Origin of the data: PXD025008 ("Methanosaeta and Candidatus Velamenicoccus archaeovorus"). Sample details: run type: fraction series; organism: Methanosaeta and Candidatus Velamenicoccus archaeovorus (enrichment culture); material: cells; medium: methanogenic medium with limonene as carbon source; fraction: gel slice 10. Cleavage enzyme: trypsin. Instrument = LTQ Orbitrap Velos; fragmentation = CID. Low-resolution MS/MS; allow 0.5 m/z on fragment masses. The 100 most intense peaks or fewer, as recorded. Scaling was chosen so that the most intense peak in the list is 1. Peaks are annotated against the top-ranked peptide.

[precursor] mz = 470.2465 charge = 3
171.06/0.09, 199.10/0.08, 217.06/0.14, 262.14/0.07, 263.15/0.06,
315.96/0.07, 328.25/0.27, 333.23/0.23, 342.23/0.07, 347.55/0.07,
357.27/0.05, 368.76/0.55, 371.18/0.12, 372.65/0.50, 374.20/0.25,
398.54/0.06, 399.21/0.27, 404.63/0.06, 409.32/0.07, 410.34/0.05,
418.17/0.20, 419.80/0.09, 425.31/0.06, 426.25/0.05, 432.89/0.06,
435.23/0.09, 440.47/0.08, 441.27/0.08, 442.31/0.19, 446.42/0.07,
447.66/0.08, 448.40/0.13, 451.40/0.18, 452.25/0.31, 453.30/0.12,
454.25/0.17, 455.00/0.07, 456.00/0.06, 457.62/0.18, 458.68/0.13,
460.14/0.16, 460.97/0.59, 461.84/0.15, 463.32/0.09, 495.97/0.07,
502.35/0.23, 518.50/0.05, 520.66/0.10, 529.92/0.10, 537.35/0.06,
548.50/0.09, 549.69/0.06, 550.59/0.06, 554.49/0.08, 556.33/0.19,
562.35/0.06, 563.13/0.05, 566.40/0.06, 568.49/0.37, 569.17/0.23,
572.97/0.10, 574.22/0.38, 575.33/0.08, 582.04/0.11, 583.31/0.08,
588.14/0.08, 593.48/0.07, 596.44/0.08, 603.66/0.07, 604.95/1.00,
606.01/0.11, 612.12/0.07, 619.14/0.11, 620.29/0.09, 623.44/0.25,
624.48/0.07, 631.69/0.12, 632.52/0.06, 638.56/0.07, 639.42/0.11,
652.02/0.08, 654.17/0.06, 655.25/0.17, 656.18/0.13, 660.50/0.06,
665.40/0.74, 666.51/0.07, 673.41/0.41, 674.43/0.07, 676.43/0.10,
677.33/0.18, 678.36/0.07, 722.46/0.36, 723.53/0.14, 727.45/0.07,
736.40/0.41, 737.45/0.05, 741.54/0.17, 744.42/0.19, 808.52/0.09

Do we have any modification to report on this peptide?
No.

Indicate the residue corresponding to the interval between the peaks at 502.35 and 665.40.
The spacing of 163.05 matches tyrosine (Y), whose residue mass is 163.06.

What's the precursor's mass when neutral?
1407.718 Da. Working: subtract the proton mass 1.00728 from the m/z, then multiply by 3.

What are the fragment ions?
y6²⁺ at 333.23 | y4-NH3 at 357.27 | y7²⁺ at 368.76 | b7²⁺ at 372.65 | y4 at 374.20 | b8²⁺ at 454.25 | y5 at 502.35 | b5-H2O at 556.33 | b5 at 574.22 | y12²⁺ at 639.42 | y6 at 665.40 | y6+i at 666.51 | b6 at 673.41 | b6+i at 674.43 | y7 at 736.40 | y7+i at 737.45 | b7 at 744.42

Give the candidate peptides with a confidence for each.
MNNLTVAYQGGIK - 99%

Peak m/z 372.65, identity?
Peak at m/z 372.65, assigned b7²⁺: the first 7 residues (MNNLTVA), charge 2+.

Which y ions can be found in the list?
y4, y5, y6, y7 and y12.

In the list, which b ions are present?
b5, b6, b7 and b8.

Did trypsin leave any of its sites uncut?
Zero missed sites.